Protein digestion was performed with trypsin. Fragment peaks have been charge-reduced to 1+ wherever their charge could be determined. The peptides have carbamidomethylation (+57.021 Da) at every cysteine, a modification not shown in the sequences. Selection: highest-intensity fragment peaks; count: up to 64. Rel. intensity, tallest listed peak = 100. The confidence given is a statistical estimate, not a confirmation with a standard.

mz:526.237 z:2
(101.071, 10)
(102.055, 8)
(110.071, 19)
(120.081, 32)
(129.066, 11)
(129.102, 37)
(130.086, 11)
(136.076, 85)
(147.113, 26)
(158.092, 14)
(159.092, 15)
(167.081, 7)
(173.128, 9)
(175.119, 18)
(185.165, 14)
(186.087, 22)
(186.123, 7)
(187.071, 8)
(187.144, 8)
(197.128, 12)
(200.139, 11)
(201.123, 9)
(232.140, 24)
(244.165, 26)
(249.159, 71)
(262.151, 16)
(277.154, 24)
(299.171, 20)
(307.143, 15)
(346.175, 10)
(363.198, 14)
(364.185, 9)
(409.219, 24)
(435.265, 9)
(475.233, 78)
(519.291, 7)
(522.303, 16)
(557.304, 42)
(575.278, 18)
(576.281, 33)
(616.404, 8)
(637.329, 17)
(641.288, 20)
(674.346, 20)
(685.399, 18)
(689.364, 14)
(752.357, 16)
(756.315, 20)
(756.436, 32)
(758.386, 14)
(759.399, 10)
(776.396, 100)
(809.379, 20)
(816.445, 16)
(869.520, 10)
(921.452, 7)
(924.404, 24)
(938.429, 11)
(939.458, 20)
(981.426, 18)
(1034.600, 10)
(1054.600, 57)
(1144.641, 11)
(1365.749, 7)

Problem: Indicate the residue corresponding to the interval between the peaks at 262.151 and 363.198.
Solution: The spacing of 101.047 matches threonine (T), whose residue mass is 101.048.

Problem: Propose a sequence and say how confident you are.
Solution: (-17.03)-QLADDYTSR
Confidence in the match: confident, 99%

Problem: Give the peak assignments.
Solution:
  175.119 y1
  262.151 y2
  363.198 y3
  641.288 y5
  756.315 y6
  158.092 y1-NH3
  346.175 y3-NH3
  197.128 a2
  101.071 imm Q
  136.076 imm Y

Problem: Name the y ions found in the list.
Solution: y1, y2, y3, y5 and y6.